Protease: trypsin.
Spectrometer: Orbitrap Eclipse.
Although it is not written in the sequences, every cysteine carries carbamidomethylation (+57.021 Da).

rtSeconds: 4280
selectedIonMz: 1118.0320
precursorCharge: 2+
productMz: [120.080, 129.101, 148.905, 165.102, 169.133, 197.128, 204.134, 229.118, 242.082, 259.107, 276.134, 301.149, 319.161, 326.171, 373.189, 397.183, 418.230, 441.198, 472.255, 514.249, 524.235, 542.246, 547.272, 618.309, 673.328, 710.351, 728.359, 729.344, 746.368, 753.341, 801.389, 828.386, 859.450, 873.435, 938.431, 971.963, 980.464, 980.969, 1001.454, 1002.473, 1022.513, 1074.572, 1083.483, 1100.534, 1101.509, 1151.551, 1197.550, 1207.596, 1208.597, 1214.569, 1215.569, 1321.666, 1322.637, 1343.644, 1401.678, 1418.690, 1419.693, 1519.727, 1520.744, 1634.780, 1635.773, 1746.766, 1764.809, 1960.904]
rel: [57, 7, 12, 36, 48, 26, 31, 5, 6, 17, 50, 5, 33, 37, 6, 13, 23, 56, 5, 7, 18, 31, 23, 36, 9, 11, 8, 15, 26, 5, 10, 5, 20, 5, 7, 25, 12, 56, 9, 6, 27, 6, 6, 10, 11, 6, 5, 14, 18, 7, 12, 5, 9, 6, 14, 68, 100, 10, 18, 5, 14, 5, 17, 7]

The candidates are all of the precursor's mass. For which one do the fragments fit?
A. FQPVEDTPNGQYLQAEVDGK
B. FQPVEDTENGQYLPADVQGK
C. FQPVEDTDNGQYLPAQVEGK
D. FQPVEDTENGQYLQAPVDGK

A, that is, FQPVEDTPNGQYLQAEVDGK. Match counts for b and y ions: 15 for A, 8 for B, 8 for C and 10 for D.

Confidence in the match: 0.99
Peak annotations: 204.13 [y2] | 319.16 [y3] | 418.23 [y4] | 547.27 [y5] | 618.31 [y6] | 746.37 [y7] | 859.45 [y8] | 1022.51 [y9] | 1207.60 [y11] | 1418.69 [y13] | 1519.73 [y14] | 980.46 [y18++] | 276.13 [b2] | 373.19 [b3] | 472.26 [b4] | 129.10 [y1-H2O] | 301.15 [y3-H2O] | 728.36 [y7-H2O] | 729.34 [y7-NH3] | 1746.77 [y16-NH3] | 971.96 [y18-NH3++] | 259.11 [b2-NH3] | 169.13 [internal-PV-CO] | 197.13 [internal-PV] | 229.12 [internal-VE] | 326.17 [internal-PVE] | 397.18 [internal-PNGQ] | 441.20 [internal-PVED] | 542.25 [internal-PVEDT] | 673.33 [internal-PNGQYL] | 120.08 [imm. F] | 1208.60 [y11 13C] | 1419.69 [y13 13C]